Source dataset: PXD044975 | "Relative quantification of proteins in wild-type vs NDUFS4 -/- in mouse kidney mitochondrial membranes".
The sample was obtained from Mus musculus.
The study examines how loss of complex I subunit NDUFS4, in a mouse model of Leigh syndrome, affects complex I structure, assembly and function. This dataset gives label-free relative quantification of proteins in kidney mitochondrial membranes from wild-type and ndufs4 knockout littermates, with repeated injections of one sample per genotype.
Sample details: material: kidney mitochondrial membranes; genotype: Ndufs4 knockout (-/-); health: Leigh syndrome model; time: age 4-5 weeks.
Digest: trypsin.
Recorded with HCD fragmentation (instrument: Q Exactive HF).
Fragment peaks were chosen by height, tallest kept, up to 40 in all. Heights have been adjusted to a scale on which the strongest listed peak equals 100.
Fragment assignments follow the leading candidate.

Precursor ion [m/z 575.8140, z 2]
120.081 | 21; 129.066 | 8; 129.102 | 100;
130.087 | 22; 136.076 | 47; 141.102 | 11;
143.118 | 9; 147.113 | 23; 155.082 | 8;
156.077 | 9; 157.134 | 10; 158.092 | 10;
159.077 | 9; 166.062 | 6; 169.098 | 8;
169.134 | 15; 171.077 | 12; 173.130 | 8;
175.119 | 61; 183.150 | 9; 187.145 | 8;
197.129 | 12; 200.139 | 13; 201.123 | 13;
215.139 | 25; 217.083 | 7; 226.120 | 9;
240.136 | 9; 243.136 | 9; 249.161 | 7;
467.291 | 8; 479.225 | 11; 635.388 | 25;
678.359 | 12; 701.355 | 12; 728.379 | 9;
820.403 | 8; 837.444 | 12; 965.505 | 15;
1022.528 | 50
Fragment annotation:
136.076,Y immonium
158.092,y_1-NH3
169.098,b_2-NH3
175.119,y_1
226.120,b_3-NH3
635.388,y_5
837.444,y_7
965.505,y_9
1022.528,y_10
Match: KGGASDALLYR (near certain, 99%)
Modifications: none; Matched intensity: 35%; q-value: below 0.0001; Protein's organism: Mus musculus